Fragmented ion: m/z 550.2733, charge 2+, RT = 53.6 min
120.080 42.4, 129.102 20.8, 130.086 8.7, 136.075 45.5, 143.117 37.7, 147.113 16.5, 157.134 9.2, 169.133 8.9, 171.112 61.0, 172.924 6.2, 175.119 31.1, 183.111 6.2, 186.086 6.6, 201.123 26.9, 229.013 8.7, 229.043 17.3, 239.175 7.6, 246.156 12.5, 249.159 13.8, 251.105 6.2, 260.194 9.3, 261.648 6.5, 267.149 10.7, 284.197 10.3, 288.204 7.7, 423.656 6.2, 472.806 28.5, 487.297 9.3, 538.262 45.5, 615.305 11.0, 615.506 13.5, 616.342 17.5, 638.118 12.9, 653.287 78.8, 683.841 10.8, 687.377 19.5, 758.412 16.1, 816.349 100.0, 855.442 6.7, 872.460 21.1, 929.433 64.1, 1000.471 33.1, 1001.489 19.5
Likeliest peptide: VALYDYEAR
Est. probability: 0.99
Competing matches: none
Modified residues: none
Error: -2.3 ppm
Matched intensity: 55%
Cleavages seen: 7 of 8
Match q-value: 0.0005
Precursor neutral mass: 1098.532 Da
Annotation: 175.119 -> y1; 246.156 -> y2; 538.262 -> y4; 653.287 -> y5; 816.349 -> y6; 929.433 -> y7; 1000.471 -> y8; 171.112 -> b2; 284.197 -> b3; 143.117 -> a2; 136.075 -> immonium Y

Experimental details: The sample was sourced from Homo sapiens. Experimental condition: material: frontal cortex; clinical group: Alzheimer's disease. Digestion: trypsin. Tandem mass spectra were obtained on Orbitrap Eclipse by means of HCD fragmentation.